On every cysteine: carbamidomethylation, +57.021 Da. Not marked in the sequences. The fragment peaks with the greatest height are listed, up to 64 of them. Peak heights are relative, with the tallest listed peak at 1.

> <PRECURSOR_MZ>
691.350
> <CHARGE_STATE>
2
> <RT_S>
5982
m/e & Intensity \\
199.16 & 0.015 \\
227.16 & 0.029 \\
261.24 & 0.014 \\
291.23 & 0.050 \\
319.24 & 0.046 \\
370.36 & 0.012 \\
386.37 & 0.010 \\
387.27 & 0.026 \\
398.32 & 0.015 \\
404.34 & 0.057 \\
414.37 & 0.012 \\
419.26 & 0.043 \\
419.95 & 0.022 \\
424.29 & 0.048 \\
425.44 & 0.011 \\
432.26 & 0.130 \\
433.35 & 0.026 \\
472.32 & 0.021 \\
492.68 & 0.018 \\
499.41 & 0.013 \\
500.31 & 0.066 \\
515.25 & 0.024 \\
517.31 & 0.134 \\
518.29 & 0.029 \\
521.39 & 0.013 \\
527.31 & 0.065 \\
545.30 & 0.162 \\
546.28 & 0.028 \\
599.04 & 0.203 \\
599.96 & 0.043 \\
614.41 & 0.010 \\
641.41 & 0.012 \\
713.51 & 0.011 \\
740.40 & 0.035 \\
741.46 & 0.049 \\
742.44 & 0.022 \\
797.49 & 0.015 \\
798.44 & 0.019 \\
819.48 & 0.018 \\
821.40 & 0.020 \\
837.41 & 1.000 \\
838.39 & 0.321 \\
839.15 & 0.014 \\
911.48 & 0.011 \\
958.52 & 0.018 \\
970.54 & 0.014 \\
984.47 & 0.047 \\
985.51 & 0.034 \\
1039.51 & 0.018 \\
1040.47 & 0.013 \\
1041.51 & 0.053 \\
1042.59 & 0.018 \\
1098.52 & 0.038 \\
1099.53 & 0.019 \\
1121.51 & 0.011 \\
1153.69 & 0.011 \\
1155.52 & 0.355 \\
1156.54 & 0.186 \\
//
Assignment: IIGGGFPVGCYGGK (0.99)
Molecular formula: C63H96N16O17S
Explained intensity: 72%
Backbone bonds with an ion: 9 of 13
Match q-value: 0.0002
From protein: Glutamate-1-semialdehyde 2,1-aminomutase (hemL, Q6MHT9)
Organism: Bdellovibrio bacteriovorus
Precursor neutral mass: 1380.685 Da
Order taken from the database: Y11-K14
Ion assignments: y4 at 424.29 | y7 at 740.40 | y8 at 837.41 | y8^2 at 419.26 | y9 at 984.47 | y10 at 1041.51 | y11 at 1098.52 | y12 at 1155.52 | b2 at 227.16 | b6 at 545.30 | b8 at 741.46 | b9 at 798.44 | b10 at 958.52 | b6-H2O at 527.31 | a6 at 517.31 | y4 isotope at 425.44 | b6 isotope at 546.28 | b8 isotope at 742.44 | y8 isotope at 838.39 | y9 isotope at 985.51 | y10 isotope at 1042.59 | y11 isotope at 1099.53 | y12 isotope at 1156.54

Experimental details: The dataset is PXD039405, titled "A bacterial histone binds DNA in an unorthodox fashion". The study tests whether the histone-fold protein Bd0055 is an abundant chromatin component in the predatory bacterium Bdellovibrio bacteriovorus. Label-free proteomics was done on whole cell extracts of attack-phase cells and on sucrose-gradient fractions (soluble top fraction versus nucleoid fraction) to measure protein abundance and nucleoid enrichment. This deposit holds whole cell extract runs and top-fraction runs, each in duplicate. Digest: trypsin. Fragmentation used: CID. MS2 resolution: low (0.5 m/z tolerance).